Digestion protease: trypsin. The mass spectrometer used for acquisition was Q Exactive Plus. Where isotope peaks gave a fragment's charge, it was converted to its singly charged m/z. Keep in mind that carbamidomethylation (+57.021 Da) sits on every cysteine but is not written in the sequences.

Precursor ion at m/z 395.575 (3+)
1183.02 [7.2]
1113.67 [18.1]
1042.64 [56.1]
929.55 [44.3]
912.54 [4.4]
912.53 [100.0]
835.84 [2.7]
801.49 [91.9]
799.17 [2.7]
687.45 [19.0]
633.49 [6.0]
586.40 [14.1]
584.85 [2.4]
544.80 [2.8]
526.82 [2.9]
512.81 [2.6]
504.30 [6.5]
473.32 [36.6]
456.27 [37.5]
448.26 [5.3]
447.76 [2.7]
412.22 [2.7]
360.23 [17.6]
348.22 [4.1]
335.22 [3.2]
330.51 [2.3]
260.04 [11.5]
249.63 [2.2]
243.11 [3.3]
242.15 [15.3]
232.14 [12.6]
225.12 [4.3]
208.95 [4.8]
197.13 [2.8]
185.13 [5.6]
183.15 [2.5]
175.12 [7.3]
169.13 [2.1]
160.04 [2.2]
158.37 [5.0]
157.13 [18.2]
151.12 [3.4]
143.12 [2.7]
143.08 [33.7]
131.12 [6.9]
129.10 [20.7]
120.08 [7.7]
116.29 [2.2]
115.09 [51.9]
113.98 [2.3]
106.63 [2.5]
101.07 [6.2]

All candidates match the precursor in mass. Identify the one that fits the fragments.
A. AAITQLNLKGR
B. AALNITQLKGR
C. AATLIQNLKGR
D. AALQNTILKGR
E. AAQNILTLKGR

Answer: D (AALQNTILKGR).

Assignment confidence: 99%
Peaks accounted for:
175.12 y1
232.14 y2
360.23 y3
473.32 y4
586.40 y5
687.45 y6
801.49 y7
929.55 y8
1042.64 y9
348.22 y9 3+
1113.67 y10
143.08 b2
335.22 y6-H2O 2+
912.53 y8-NH3
456.27 y8-H2O 2+
512.81 y9-H2O 2+
115.09 a2
157.13 int. AL-CO
185.13 int. AL
242.15 int. LQ
243.11 int. QN
101.07 imm. Q